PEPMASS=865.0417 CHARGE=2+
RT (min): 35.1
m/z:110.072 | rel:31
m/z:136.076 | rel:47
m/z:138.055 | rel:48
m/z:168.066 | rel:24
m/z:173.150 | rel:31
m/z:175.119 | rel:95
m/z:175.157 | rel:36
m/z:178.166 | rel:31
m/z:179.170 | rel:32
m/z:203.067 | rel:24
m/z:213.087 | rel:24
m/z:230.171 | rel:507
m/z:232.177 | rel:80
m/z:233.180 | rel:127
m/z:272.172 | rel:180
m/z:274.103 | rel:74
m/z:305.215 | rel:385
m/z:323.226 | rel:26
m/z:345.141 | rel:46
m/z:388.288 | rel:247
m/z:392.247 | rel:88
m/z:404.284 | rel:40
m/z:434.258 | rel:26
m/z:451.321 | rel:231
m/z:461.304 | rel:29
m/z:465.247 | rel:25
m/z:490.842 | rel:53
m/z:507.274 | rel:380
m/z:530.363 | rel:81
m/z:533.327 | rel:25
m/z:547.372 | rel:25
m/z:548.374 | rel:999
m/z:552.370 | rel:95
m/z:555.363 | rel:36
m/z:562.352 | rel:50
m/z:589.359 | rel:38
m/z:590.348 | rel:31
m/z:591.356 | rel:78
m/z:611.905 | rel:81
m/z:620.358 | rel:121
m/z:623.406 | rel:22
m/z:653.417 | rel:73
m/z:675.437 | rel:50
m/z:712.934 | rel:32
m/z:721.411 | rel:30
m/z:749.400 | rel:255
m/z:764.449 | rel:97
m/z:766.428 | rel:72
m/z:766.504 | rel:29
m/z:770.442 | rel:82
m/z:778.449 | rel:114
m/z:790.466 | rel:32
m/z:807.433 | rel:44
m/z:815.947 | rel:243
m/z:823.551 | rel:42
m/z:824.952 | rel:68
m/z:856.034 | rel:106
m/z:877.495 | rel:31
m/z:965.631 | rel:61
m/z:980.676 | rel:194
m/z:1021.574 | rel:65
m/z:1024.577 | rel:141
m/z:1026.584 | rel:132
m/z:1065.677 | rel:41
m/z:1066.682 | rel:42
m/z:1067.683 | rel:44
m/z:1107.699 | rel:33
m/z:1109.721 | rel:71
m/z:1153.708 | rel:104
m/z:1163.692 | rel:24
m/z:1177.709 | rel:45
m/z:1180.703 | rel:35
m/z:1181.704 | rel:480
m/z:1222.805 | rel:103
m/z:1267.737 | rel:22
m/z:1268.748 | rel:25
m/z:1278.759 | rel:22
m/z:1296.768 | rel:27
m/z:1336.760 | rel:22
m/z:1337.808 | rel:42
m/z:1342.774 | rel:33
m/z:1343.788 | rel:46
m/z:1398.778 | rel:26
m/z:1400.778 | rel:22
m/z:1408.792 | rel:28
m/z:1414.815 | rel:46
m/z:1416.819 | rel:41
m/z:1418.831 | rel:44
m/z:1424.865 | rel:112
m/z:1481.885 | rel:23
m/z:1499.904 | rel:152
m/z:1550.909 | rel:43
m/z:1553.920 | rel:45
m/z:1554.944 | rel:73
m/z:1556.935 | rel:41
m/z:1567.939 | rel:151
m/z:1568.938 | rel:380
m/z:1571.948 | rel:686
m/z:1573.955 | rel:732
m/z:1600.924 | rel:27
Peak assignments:
451.32 → y1 +K[+304.2071]
548.37 → y2 +P
980.68 → y3 +K[+304.2071]
1109.72 → y4 +E
555.36 → y4++
1222.81 → y5 +I
611.91 → y5++
392.25 → b1 +[+304.2071]-S
507.27 → b2 +D
620.36 → b3 +I
749.40 → b4 +E
1181.70 → b5 +K[+304.2071]
591.36 → b5++
1278.76 → b6 +P
530.36 → y2-H2O
1163.69 → b5-H2O
721.41 → a4
1153.71 → a5
856.03 → p-H2O++
675.44 → IEK[+304.2071] internal
790.47 → DIEK[+304.2071] internal
305.22 → cleaved tag
Potential peptides:
  [+304.2071]-SDIEK[+304.2071]PK[+304.2071] - 99%
Chemical formula: C59[13C]21H136N12[15N]6O22
Theoretical neutral mass: 1728.0603 Da
Mass error: +4.9 ppm
Cleavages seen: 6 of 6
Protein: Zinc finger CCHC domain-containing protein 7 (ZCCHC7, Q8N3Z6)
Taxon: Homo sapiens

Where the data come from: Recorded for this sample: organism: Homo sapiens; influenza A virus; strain: A549; material: cells; fraction: F13. Proteins were proteolysed with trypsin. These are HCD spectra.